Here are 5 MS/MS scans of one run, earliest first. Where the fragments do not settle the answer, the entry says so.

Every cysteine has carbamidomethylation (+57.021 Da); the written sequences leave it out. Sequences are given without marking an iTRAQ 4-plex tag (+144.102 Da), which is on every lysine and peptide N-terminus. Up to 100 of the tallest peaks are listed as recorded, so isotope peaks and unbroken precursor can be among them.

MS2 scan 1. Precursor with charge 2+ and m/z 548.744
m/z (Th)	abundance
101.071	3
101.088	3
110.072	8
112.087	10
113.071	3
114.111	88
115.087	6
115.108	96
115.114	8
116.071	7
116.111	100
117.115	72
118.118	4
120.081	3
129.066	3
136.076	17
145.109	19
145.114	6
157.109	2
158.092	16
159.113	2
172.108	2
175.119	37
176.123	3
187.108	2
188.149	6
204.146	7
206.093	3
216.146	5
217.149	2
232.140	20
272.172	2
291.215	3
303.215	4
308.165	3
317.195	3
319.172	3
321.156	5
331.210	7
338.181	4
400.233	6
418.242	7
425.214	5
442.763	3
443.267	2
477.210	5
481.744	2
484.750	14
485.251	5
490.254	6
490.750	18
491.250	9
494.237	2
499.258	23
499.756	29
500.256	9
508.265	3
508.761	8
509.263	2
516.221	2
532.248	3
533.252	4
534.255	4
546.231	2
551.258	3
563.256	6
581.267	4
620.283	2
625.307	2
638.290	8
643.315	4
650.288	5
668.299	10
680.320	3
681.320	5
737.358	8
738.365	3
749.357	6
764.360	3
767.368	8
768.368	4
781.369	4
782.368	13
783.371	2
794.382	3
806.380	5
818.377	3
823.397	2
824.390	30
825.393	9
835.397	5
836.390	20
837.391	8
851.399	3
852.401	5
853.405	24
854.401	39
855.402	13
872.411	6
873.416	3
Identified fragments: 175.12 is y_1; 338.18 is y_2; 425.21 is y_3; 232.14 is b_1; 331.21 is b_2; 418.24 is b_3; 157.11 is y_1-H2O; 158.09 is y_1-NH3; 321.16 is y_2-NH3; 494.24 is y_4-H3PO4; 581.27 is y_5-H3PO4; 668.30 is y_6-H3PO4; 767.37 is y_7-H3PO4; 400.23 is b_3-H2O; 824.39 is b_7-H3PO4; 204.15 is a_1; 303.22 is a_2; 499.76 is p-H3PO4++; 112.09 is imm. R-NH3; 136.08 is imm. Y; 145.11 is tag ion; 114.11 is reporter; 115.11 is reporter; 115.11 is reporter; 116.11 is reporter; 117.12 is reporter; 118.12 is reporter isotope; 176.12 is y_1 isotope; 500.26 is p-H3PO4++ isotope; 768.37 is y_7-H3PO4 isotope; 825.39 is b_7-H3PO4 isotope
Sequence: SVSSS(+79.97)SYR
Certainty: moderate, 80%
Other possibilities: SVSS(+79.97)SSYR (very weak, 15%)
Same sequence; the site is what is uncertain.
Protein match: Vimentin (Vim, P20152)

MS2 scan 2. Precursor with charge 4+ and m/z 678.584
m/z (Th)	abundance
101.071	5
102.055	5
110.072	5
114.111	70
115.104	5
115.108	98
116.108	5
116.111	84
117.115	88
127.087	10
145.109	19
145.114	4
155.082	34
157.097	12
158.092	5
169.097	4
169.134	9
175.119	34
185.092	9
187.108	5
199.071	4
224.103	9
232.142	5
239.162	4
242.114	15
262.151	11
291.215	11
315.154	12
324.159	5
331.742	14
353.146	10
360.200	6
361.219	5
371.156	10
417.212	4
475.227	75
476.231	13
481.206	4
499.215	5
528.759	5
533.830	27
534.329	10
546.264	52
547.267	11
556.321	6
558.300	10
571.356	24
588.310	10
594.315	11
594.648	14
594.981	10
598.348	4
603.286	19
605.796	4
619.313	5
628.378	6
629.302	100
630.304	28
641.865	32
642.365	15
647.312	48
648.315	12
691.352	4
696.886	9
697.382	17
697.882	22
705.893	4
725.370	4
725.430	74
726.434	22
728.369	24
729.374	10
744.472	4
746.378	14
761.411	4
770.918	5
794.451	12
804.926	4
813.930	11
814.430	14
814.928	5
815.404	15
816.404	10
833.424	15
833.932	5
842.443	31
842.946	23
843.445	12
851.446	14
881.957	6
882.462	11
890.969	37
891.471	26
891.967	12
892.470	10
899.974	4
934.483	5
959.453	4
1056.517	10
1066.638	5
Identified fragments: 175.12 is y_1; 262.15 is y_2; 361.22 is y_3; 571.36 is y_5; 628.38 is y_6; 725.43 is y_7; 232.14 is b_1; 360.20 is b_2; 475.23 is b_3; 546.26 is b_4; 647.31 is b_5; 746.38 is b_6; 158.09 is y_1-NH3; 794.45 is y_8-H3PO4; 533.83 is y_9-H3PO4++; 598.35 is y_10-H3PO4++; 641.87 is y_11-H3PO4++; 705.89 is y_12-H3PO4++; 813.93 is y_14-H3PO4++; 842.44 is y_15-H3PO4++; 890.97 is y_16-H3PO4++; 934.48 is y_17-H3PO4++; 629.30 is b_5-H2O; 728.37 is b_6-H2O; 815.40 is b_7-H2O; 1056.52 is b_10-H2O; 619.31 is a_5; 127.09 is int PG-CO; 155.08 is int PG; 157.10 is int SP-CO; 169.10 is int VS-H2O; 185.09 is int SP; 187.11 is int VS; 224.10 is int SPG-H2O; 242.11 is int SPG; 371.16 is int PGSE; 499.22 is int PGSEQ; 101.07 is imm. Q; 102.06 is imm. E; 145.11 is tag ion; 114.11 is reporter; 115.10 is reporter; 115.11 is reporter; 116.11 is reporter; 116.11 is reporter; 117.12 is reporter; 476.23 is b_3 isotope; 534.33 is y_9-H3PO4++ isotope; 547.27 is b_4 isotope; 630.30 is b_5-H2O isotope; 642.37 is y_11-H3PO4++ isotope; 648.32 is b_5 isotope; 726.43 is y_7 isotope; 729.37 is b_6-H2O isotope; 814.43 is y_14-H3PO4++ isotope; 814.93 is y_14-H3PO4++ 2nd isotope; 816.40 is b_7-H2O isotope; 842.95 is y_15-H3PO4++ isotope; 843.45 is y_15-H3PO4++ 2nd isotope; 891.47 is y_16-H3PO4++ isotope; 891.97 is y_16-H3PO4++ 2nd isotope; 892.47 is y_16-H3PO4++ 3rd isotope
Sequence: SQDATVSPGSEQSEKS(+79.97)PGPIVSR
Certainty: very strong, 99%
Modifications: phosphorylation on S16
Protein match: Zinc finger C3HC-type protein 1 (Zc3hc1, Q80YV2)
Stretches of unproven order: S7-S16, P19-I20

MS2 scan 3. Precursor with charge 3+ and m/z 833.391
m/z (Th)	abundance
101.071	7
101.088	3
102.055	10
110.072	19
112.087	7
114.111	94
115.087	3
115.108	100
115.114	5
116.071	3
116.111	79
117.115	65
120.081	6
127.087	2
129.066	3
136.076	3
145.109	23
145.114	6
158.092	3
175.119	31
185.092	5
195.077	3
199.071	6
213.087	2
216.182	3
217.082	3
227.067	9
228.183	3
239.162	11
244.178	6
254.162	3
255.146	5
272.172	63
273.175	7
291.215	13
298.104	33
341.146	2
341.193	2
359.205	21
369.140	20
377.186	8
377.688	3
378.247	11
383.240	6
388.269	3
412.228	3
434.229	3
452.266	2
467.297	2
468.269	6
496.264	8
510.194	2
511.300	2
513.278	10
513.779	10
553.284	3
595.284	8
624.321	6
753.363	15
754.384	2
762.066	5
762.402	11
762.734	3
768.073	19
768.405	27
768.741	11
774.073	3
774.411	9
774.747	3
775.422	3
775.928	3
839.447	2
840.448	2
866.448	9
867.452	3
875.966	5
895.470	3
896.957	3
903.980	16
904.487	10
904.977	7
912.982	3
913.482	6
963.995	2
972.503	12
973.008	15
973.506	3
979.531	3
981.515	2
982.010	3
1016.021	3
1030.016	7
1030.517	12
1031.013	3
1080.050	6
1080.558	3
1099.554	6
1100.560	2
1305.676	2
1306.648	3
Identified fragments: 175.12 is y_1; 272.17 is y_2; 244.18 is b_1; 359.21 is b_2; 496.26 is b_3; 553.28 is b_4; 624.32 is b_5; 753.36 is b_6; 377.19 is b_6++; 866.45 is b_7; 979.53 is b_8; 158.09 is y_1-NH3; 254.16 is y_2-H2O; 255.15 is y_2-NH3; 412.23 is y_4-H3PO4; 511.30 is y_5-H3PO4; 513.28 is y_10-H3PO4++; 341.19 is b_2-H2O; 981.52 is b_18-H3PO4++; 216.18 is a_1; 468.27 is a_3; 510.19 is int ITQS(+79.97); 101.07 is imm. Q; 102.06 is imm. E; 110.07 is imm. H; 112.09 is imm. R-NH3; 145.11 is tag ion; 114.11 is reporter; 115.11 is reporter; 115.11 is reporter; 116.11 is reporter; 117.12 is reporter; 273.18 is y_2 isotope; 377.69 is b_6++ isotope; 513.78 is y_10-H3PO4++ isotope; 867.45 is b_7 isotope; 982.01 is b_18-H3PO4++ isotope
Sequence: VDHGAEIITQS(+79.97)PSRSSVAS(+79.97)PR
Certainty: moderate, 75%
Other possibilities: VDHGAEIIT(+79.97)QSPSRSSVAS(+79.97)PR (very weak, 15%)
Same sequence; the site is what is uncertain.
Protein match: Microtubule-associated protein 2 (Map2, P20357)

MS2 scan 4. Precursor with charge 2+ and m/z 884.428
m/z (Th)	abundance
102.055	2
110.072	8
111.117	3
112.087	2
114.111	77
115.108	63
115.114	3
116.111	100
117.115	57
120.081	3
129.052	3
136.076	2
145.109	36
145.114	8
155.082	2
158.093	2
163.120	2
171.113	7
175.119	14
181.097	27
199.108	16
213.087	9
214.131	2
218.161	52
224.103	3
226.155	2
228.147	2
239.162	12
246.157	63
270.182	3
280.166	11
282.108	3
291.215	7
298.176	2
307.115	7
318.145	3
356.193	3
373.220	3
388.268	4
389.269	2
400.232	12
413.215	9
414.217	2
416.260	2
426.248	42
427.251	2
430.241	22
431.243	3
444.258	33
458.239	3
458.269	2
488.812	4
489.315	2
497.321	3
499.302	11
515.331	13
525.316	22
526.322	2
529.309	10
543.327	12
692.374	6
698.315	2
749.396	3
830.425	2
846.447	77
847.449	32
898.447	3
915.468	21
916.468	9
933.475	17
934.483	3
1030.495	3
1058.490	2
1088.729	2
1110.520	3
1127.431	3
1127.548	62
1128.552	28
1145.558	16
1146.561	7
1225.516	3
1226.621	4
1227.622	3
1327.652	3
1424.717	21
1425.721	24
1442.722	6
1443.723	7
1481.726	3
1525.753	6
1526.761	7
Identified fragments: 175.12 is y_1; 373.22 is y_3; 430.24 is y_4; 529.31 is y_5; 692.37 is y_6; 749.40 is y_7; 846.45 is y_8; 1225.52 is y_11; 246.16 is b_1; 444.26 is b_3; 543.33 is b_4; 158.09 is y_1-NH3; 356.19 is y_3-NH3; 413.22 is y_4-NH3; 915.47 is y_9-H3PO4; 458.24 is y_9-H3PO4++; 1030.50 is y_10-H3PO4; 1127.55 is y_11-H3PO4; 1226.62 is y_12-H3PO4; 1424.72 is y_14-H3PO4; 426.25 is b_3-H2O; 525.32 is b_4-H2O; 218.16 is a_1; 416.26 is a_3; 515.33 is a_4; 155.08 is int PG; 171.11 is int PT-CO; 181.10 is int PT-H2O; 199.11 is int PT; 213.09 is int PD; 280.17 is int PTV-H2O; 298.18 is int PTV; 318.15 is int PGY; 112.09 is imm. R-NH3; 136.08 is imm. Y; 145.11 is tag ion; 114.11 is reporter; 115.11 is reporter; 115.11 is reporter; 116.11 is reporter; 117.12 is reporter; 414.22 is y_4-NH3 isotope; 427.25 is b_3-H2O isotope; 431.24 is y_4 isotope; 526.32 is b_4-H2O isotope; 847.45 is y_8 isotope; 916.47 is y_9-H3PO4 isotope; 1128.55 is y_11-H3PO4 isotope; 1227.62 is y_12-H3PO4 isotope; 1425.72 is y_14-H3PO4 isotope
Sequence: TPTVPDS(+79.97)PGYVGPTR
Certainty: very strong, 99%
Modifications: phosphorylation on S7
Protein match: Protein MTSS 2 (Mtss2, Q6P9S0)
Stretches of unproven order: P2-T3, P5-S7, P13-T14

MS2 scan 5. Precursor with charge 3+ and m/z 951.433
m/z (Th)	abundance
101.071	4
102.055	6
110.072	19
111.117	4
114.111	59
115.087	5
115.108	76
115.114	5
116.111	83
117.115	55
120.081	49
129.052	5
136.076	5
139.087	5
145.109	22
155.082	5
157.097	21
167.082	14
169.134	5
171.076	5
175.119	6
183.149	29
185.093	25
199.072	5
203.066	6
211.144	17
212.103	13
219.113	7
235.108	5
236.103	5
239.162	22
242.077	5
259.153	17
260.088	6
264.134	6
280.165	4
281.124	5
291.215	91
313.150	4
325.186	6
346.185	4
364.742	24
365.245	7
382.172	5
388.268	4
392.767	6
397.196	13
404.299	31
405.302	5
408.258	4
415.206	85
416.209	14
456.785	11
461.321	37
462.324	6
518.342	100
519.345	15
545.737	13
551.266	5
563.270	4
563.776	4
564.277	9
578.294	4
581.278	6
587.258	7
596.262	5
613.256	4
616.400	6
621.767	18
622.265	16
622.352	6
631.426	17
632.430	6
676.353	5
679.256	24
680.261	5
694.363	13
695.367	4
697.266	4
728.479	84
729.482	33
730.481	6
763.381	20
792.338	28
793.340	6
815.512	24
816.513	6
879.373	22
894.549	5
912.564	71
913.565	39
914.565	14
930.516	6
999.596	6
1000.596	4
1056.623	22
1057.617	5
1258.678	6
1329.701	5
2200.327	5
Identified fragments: 291.22 is y_1; 404.30 is y_2; 461.32 is y_3; 518.34 is y_4; 631.43 is y_5; 728.48 is y_6; 364.74 is y_6++; 815.51 is y_7; 408.26 is y_7++; 912.56 is y_8; 456.79 is y_8++; 999.60 is y_9; 1056.62 is y_10; 1258.68 is y_12; 259.15 is b_1; 346.19 is b_2; 697.27 is b_5; 894.55 is y_8-H2O; 415.21 is b_3-H3PO4; 679.26 is b_5-H2O; 792.34 is b_6-H2O; 879.37 is b_7-H3PO4; 157.10 is int PS-CO; 167.08 is int PS-H2O; 183.15 is int PL-CO; 185.09 is int PS; 203.07 is int SD; 211.14 is int PL; 212.10 is int PN; 219.11 is int FA; 235.11 is int SF; 242.08 is int SDG-H2O; 260.09 is int SDG; 313.15 is int PNT; 325.19 is int PLGG; 120.08 is imm. F; 145.11 is tag ion; 114.11 is reporter; 115.11 is reporter; 115.11 is reporter; 116.11 is reporter; 117.12 is reporter; 365.25 is y_6++ isotope; 405.30 is y_2 isotope; 416.21 is b_3-H3PO4 isotope; 462.32 is y_3 isotope; 519.35 is y_4 isotope; 632.43 is y_5 isotope; 680.26 is b_5-H2O isotope; 729.48 is y_6 isotope; 730.48 is y_6 2nd isotope; 793.34 is b_6-H2O isotope; 816.51 is y_7 isotope; 913.57 is y_8 isotope; 914.57 is y_8 2nd isotope; 1000.60 is y_9 isotope; 1057.62 is y_10 isotope
Sequence: NSS(+79.97)PSIS(+79.97)PNTSFASDGSPSPLGGIK
Certainty: weak, 60%
Other possibilities: NSS(+79.97)PS(+79.97)ISPNTSFASDGSPSPLGGIK (very weak, 25%)
Same sequence; the site is what is uncertain.
Protein match: 5'-3' exoribonuclease 2 (Xrn2, Q9DBR1)

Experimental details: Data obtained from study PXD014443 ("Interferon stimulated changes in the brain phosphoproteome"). The sample material stems from Mus musculus. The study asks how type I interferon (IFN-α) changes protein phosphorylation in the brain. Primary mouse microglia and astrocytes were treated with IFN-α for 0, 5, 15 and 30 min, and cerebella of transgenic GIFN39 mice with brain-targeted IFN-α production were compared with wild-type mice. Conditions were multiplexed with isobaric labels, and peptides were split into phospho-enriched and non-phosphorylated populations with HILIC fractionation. enzyme=trypsin. Acquired on Q Exactive.